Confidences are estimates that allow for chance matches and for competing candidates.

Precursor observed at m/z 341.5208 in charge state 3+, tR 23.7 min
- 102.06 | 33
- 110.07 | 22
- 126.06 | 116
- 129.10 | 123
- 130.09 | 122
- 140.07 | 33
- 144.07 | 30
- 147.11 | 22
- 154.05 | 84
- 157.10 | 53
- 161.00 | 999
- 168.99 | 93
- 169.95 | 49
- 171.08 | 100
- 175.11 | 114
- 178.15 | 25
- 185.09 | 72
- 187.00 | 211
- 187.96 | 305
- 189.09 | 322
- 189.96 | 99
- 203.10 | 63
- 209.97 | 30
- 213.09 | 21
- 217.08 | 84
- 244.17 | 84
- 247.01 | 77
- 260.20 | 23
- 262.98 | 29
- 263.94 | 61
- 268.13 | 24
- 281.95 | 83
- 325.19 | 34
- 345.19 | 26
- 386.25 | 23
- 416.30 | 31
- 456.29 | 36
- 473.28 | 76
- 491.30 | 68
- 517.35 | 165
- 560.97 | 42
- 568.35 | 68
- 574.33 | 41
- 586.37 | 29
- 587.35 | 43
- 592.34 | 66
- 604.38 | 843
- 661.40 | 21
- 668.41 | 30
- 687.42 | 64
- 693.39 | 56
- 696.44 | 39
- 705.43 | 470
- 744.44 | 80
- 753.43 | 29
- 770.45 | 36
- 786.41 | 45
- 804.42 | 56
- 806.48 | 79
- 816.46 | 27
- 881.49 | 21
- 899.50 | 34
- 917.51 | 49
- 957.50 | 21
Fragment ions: 260.20 (y2) | 416.30 (y3) | 517.35 (y4) | 604.38 (y5) | 705.43 (y6) | 806.48 (y7) | 217.08 (b2) | 586.37 (y5-H2O) | 587.35 (y5-NH3) | 687.42 (y6-H2O) | 917.51 (y8-H2O) | 189.09 (a2) | 345.19 (STR internal) | 386.25 (TRK internal) | 473.28 (STRK internal) | 102.06 (immonium E)
Ranked matches:
- SETTSTRKI: 0.99
Mods: none
Elemental formula: C41H75N13O17
Mass error: +0.2 ppm
Neutral mass: 1021.541 Da

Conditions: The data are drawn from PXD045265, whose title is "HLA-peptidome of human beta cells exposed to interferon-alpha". The sample was taken from Homo sapiens. Conditions of this sample: strain: ECN90 beta-cell line; material: pancreatic beta cells; treatment: interferon-alpha; fraction: odd HPLC fractions pool. Digestion: none; peptides measured without protease treatment. What were the spectra measured on? Q Exactive HF.